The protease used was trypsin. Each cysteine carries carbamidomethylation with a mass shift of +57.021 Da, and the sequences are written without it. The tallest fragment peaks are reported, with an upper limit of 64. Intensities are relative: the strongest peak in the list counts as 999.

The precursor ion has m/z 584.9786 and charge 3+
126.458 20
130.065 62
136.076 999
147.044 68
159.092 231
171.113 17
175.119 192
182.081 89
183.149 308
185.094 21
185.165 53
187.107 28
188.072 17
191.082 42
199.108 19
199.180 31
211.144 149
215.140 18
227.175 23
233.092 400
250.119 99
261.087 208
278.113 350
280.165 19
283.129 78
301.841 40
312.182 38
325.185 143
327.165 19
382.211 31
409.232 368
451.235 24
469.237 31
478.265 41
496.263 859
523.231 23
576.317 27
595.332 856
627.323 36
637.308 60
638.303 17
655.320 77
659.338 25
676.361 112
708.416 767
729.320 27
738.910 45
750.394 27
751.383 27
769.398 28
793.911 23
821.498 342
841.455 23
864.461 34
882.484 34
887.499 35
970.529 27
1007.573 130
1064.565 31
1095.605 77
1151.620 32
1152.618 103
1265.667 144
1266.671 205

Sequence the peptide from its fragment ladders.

In neutral form, the 3+ precursor at m/z 584.9786 has a mass of 1751.914 Da.

Reading from the C-terminal end, the y series starts at water plus a proton (19.018):
y1 175.119: +156.101 = R
y2 312.182: +137.063 = H
y3 409.232: +97.050 = P
y4 496.263: +87.031 = S
y5 595.332: +99.069 = V
y6 708.416: +113.084 = L/I
y7 821.498: +113.082 = L/I
y8 1007.573: +186.075 = W
y10 1151.620: +144.047 = a gap, perhaps G + S
y11 1265.667: +114.047 = N
What remains between the final y ion and the whole peptide (MH+)? 487.25 = unidentified residues

Partial sequence: {487.25}N{144.047}WLLVSPHR. Any L could be I.

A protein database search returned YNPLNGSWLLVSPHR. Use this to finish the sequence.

- YNPL: calculated 487.243, observed 487.25
- GS: calculated 144.053, observed 144.047
The whole peptide comes to 1751.911 Da, against 1751.914 measured.

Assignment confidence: 0.99
Fragment matches: 136.08 -> Imm-Y | 159.09 -> Imm-W | 175.12 -> y1 | 183.15 -> PL-28 internal | 185.09 -> SP internal | 187.11 -> VS internal | 199.18 -> LL-28 internal | 211.14 -> PL internal | 227.18 -> LL internal | 250.12 -> a2 | 261.09 -> b2-17 | 278.11 -> b2 | 312.18 -> y2 | 325.19 -> NPL internal | 382.21 -> PLNG internal | 409.23 -> y3 | 469.24 -> PLNGS internal | 496.26 -> y4 | 576.32 -> y10^2 | 595.33 -> y5 | 655.32 -> PLNGSW internal | 708.42 -> y6 | 729.32 -> b7-17 | 821.50 -> y7 | 1007.57 -> y8 | 1151.62 -> y10 | 1265.67 -> y11 | 1266.67 -> y11 iso1